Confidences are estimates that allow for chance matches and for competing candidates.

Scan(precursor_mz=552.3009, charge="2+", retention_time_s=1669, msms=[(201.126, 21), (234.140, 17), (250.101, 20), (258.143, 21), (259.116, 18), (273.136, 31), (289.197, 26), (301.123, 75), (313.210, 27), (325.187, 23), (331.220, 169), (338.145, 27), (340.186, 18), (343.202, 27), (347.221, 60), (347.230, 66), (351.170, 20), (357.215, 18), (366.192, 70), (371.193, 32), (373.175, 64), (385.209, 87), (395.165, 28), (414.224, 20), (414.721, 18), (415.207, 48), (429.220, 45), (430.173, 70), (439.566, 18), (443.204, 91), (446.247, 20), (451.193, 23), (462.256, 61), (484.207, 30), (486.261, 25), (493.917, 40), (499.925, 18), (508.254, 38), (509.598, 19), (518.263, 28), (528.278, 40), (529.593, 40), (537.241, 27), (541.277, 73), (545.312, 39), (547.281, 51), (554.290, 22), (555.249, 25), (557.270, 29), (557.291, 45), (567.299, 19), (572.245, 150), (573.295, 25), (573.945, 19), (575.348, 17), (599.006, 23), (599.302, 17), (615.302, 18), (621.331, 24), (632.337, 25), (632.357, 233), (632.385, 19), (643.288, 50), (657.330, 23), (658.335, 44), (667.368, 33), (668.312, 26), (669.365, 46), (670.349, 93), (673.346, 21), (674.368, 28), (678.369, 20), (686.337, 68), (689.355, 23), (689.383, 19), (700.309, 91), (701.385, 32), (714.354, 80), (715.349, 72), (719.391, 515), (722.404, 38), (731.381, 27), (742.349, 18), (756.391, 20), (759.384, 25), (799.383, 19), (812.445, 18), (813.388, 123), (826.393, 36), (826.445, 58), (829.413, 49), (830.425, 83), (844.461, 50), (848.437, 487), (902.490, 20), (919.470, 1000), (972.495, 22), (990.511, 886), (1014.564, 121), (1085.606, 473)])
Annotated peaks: y3 +LSK at 347.230, y4 +D at 462.256, y6 +GL at 632.357, y7 +S at 719.391, y8 +E at 848.437, y9 +A at 919.470, y10 +A at 990.511, b4 at 385.209, y7-H2O at 701.385, y8-H2O at 830.425, y10-H2O at 972.495, a4 at 357.215, internal-LS at 201.126, internal-SGL at 258.143, internal-SGLD at 373.175
Likeliest peptide: IAAESGLDLSK
Certainty: 0.99
Modified residues: none | Precursor error: +0.2 ppm | Cleavages seen: 7 of 10 | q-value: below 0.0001 | Precursor neutral mass: 1102.587 Da | Order not fixed by the main ion series: G6-L7, L9-K11
Apparently also in the isolation window: AAYHEAGLLGEVDRR (3+, m/z 552.95): y2 at 331.220, b4 at 443.204, y3 at 446.247, y4 at 545.312, b5 at 572.245, b6 at 643.288, b7 at 700.309, y6 at 731.381, b8 at 813.388, y7 at 844.461, y9 at 1014.564, y10 at 1085.606

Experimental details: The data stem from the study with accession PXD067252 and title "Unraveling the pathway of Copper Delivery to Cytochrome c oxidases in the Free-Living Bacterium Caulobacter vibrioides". The origin of the sample is Caulobacter vibrioides NA1000. Experimental condition: strain: NA1000; material: whole cells. The protease here was trypsin. Mass spectrometer: timsTOF Pro.